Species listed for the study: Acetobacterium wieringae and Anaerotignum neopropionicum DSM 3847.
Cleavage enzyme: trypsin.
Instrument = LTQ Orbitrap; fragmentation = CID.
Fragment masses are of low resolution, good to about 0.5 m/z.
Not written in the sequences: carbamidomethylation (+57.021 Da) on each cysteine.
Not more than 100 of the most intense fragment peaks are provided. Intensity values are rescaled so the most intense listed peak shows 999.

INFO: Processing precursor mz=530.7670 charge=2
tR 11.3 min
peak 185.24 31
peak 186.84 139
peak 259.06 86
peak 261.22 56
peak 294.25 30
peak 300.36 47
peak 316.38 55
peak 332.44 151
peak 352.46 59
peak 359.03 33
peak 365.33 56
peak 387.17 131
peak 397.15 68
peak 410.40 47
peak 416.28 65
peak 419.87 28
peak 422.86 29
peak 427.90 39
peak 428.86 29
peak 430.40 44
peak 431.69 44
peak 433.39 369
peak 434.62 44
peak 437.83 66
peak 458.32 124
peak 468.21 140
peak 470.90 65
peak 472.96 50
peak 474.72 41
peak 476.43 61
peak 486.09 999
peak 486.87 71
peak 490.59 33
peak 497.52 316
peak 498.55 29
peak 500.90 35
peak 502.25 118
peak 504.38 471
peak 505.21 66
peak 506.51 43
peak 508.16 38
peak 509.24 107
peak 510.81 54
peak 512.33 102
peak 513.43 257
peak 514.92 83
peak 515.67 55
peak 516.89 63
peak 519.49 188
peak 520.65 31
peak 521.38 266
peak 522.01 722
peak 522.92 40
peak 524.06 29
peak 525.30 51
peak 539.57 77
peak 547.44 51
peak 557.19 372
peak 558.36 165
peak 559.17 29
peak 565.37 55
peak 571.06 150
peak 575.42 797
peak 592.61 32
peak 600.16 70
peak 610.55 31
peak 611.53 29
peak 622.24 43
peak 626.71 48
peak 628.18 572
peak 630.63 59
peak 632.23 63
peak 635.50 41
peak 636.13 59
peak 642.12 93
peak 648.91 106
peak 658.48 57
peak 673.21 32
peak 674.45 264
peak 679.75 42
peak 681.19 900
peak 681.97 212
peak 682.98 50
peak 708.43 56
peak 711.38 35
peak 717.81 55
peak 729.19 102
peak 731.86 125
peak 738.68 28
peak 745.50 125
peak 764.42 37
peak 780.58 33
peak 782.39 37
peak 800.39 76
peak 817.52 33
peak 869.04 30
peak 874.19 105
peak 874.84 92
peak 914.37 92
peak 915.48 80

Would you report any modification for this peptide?
Negative.

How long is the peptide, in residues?
It contains 11 residues.

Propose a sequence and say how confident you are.
* GEEAVAATANK 99%

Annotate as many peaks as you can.
y2 +NK = 261.22 | y3 +A = 332.44 | y4 +T = 433.39 | y5 +A = 504.38 | y6 +A = 575.42 | y7 +V = 674.45 | y8 +A = 745.50 | y10 2+ +EE = 502.25 | b4 = 387.17 | b5 +V = 486.09 | b6 +A = 557.19 | b7 +A = 628.18 | b9 +TA = 800.39 | b10 +N = 914.37 | y4-NH3 = 416.28 | b5-H2O = 468.21 | b8-H2O = 711.38 | b9-H2O = 782.39 | precursor-H2O 2+ = 522.01 | y5 isotope = 505.21 | b6 isotope = 558.36

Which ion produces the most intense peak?
The identity of the m/z 486.09 peak is b5: the first 5 residues (GEEAV), charge 1+.

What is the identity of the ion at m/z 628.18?
The peak at m/z 628.18 comes from b7, that is, the first 7 residues (GEEAVAA), charge 1+.

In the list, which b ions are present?
b4, b5, b6, b7, b9 and b10.

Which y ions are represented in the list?
y2, y3, y4, y5, y6, y7, y8 and y10.